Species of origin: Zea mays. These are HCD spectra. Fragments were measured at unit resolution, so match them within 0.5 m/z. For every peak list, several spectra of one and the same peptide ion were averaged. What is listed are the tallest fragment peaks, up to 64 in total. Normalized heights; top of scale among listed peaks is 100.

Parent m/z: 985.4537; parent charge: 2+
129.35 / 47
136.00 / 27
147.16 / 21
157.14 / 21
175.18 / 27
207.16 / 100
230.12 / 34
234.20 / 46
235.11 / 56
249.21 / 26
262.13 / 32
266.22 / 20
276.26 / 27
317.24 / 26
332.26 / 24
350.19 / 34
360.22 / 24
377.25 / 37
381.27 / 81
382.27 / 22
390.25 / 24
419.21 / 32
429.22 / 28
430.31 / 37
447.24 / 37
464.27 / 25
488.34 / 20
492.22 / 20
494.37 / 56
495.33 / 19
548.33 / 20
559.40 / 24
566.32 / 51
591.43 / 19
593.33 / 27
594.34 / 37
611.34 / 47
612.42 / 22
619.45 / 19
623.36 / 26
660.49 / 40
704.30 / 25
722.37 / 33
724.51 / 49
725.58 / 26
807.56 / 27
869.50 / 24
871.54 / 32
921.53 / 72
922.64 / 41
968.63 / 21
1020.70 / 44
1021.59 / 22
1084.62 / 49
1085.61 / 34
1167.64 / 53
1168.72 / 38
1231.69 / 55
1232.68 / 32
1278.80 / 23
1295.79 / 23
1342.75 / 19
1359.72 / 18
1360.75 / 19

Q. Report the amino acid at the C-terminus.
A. K = lysine.

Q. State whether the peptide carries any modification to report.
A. Yes. Modification entry: oxidation on M14.

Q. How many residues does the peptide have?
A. Residues: 16.

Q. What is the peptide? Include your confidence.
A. SFDNFQFVNFTEIM(ox)SK
Certainty: 99%

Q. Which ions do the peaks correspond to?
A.
mz,ion
207.16,a2
381.27,y3
235.11,b2
494.37,y4
1231.69,y10
724.51,y6
1084.62,y9
611.34,b5
234.20,y2
594.34,b5-NH3
447.24,b4-NH3
350.19,b3
1085.61,y9 iso1
722.37,b6-NH3
1232.68,y10 iso1
871.54,y7
593.33,b5-H2O
725.58,y6 iso1
623.36,y5
464.27,b4
332.26,b3-H2O
869.50,b7-NH3
382.27,y3 iso1
612.42,b5 iso1
147.16,y1
1342.75,y11-NH3
1360.75,y11 iso1
495.33,y4 iso1
1359.72,y11

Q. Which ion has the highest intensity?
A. That peak, m/z 207.16, is a2: the first 2 residues (SF), charge 1+, minus CO.

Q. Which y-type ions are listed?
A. y1, y2, y3, y4, y5, y6, y7, y9, y10 and y11.